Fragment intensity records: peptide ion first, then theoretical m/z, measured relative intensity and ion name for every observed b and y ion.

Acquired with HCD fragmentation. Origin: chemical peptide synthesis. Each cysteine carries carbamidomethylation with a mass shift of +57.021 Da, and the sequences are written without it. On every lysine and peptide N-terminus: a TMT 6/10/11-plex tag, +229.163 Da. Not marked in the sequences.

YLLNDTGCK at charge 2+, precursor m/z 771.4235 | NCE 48
{376.276, 18%} y(1)
{393.234, 100%} b(1)
{506.318, 31%} b(2)
{536.306, 5%} y(2)
{593.328, 7%} y(3)
{619.402, 6%} b(3)
{694.376, 6%} y(4)
{733.445, 2%} b(4)
{809.402, 2%} y(5)
{848.472, 3%} b(5)

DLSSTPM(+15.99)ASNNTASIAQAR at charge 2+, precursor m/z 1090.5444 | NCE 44
{175.119, 27%} y(1)
{246.156, 6%} y(2)
{345.197, 100%} b(1)
{374.215, 4%} y(3)
{445.252, 9%} y(4)
{458.281, 29%} b(2)
{545.313, 38%} b(3)
{558.336, 5%} y(5)
{632.345, 22%} b(4)
{645.368, 5%} y(6)
{716.405, 15%} y(7)
{733.393, 20%} b(5)
{817.453, 5%} y(8)
{931.496, 4%} y(9)
{1045.538, 7%} y(10)
{1132.571, 5%} y(11)
{1203.608, 7%} y(12)

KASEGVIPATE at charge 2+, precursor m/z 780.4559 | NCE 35
{148.060, 4%} y(1)
{249.108, 30%} y(2)
{320.145, 4%} y(3)
{417.198, 42%} y(4)
{466.284, 30%} b(5) 2+
{515.818, 100%} b(6) 2+
{530.282, 3%} y(5)
{572.361, 76%} b(7) 2+
{587.428, 6%} b(1)
{620.887, 5%} b(8) 2+
{656.405, 10%} b(9) 2+
{658.465, 3%} b(2)
{706.929, 1%} b(10) 2+
{745.497, 2%} b(3)
{874.540, 6%} b(4)
{931.561, 15%} b(5)
{1030.630, 49%} b(6)
{1143.714, 34%} b(7)

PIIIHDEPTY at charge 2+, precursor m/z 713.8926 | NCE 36
{182.081, 7%} y(1)
{283.129, 21%} y(2)
{380.182, 22%} y(3)
{402.271, 14%} b(5) 2+
{440.307, 38%} b(2)
{459.784, 53%} b(6) 2+
{524.305, 22%} b(7) 2+
{553.391, 100%} b(3)
{572.832, 6%} b(8) 2+
{666.475, 98%} b(4)
{761.310, 3%} y(6)
{803.534, 10%} b(5)
{918.561, 35%} b(6)
{1047.604, 15%} b(7)

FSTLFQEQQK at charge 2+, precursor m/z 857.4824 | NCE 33
{376.276, 100%} y(1)
{377.239, 85%} b(1)
{464.271, 55%} b(2)
{504.334, 63%} y(2)
{565.318, 82%} b(3)
{632.393, 76%} y(3)
{678.402, 88%} b(4)
{761.435, 52%} y(4)
{825.471, 67%} b(5)
{889.494, 51%} y(5)
{953.529, 38%} b(6)
{1036.562, 50%} y(6)
{1082.572, 33%} b(7)
{1149.646, 16%} y(7)
{1210.631, 16%} b(8)
{1250.694, 11%} y(8)
{1337.726, 24%} y(9)

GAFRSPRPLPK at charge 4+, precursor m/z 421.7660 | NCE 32
{120.081, 10%} imm. F
{237.168, 24%} y(2) 2+
{287.192, 3%} b(1)
{331.203, 21%} b(4) 2+
{334.533, 17%} b(7) 3+
{358.229, 21%} b(2)
{366.884, 3%} b(8) 3+
{374.719, 13%} b(5) 2+
{376.276, 26%} y(1)
{393.922, 2%} y(8) 3+
{404.579, 5%} b(9) 3+
{420.287, 2%} y(5) 2+
{423.245, 1%} b(6) 2+
{436.929, 2%} b(10) 3+
{468.813, 22%} y(6) 2+
{473.328, 100%} y(2)
{501.296, 8%} b(7) 2+
{505.297, 13%} b(3)
{512.329, 32%} y(7) 2+
{586.413, 2%} y(3)
{606.364, 1%} b(9) 2+
{654.891, 1%} b(10) 2+
{683.465, 10%} y(4)

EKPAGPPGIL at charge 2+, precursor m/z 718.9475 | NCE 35
{245.186, 1%} y(2)
{359.213, 5%} b(1)
{399.260, 6%} y(4)
{471.295, 59%} b(5) 2+
{496.313, 24%} y(5)
{519.821, 33%} b(6) 2+
{553.334, 3%} y(6)
{568.347, 4%} b(7) 2+
{596.858, 100%} b(8) 2+
{653.400, 44%} b(9) 2+
{716.471, 16%} b(2)
{721.424, 6%} y(8)
{813.523, 2%} b(3)
{884.561, 11%} b(4)
{941.582, 19%} b(5)
{1078.682, 3%} y(9)
{1192.709, 3%} b(8)

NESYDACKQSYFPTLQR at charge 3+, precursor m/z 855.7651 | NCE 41
{175.119, 100%} y(1)
{303.178, 16%} y(2)
{344.213, 57%} b(1)
{416.262, 14%} y(3)
{473.256, 55%} b(2)
{517.309, 12%} y(4)
{560.288, 37%} b(3)
{614.362, 64%} y(5)
{713.855, 25%} b(8) 2+
{723.351, 23%} b(4)
{761.430, 29%} y(6)
{777.885, 27%} b(9) 2+
{821.401, 32%} b(10) 2+
{838.378, 98%} b(5)
{864.459, 19%} y(12) 2+
{902.932, 18%} b(11) 2+
{909.415, 18%} b(6)
{924.494, 11%} y(7)
{1011.526, 31%} y(8)
{1139.584, 8%} y(9)

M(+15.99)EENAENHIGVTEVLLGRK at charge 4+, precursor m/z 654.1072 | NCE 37
{376.276, 6%} y(1)
{377.206, 1%} b(1)
{457.821, 6%} y(6) 2+
{506.248, 2%} b(2)
{517.658, 5%} y(12) 3+
{522.342, 2%} y(7) 2+
{555.672, 2%} y(13) 3+
{572.866, 9%} y(8) 2+
{589.398, 1%} y(3)
{600.761, 9%} b(8) 2+
{622.400, 5%} y(9) 2+
{635.291, 2%} b(3)
{650.911, 100%} y(10) 2+
{657.303, 1%} b(9) 2+
{707.453, 35%} y(11) 2+
{746.408, 1%} y(18) 3+
{749.334, 4%} b(4)
{775.983, 6%} y(12) 2+
{820.371, 3%} b(5)
{833.004, 3%} y(13) 2+
{949.413, 4%} b(6)
{1063.456, 8%} b(7)
{1144.725, 2%} y(8)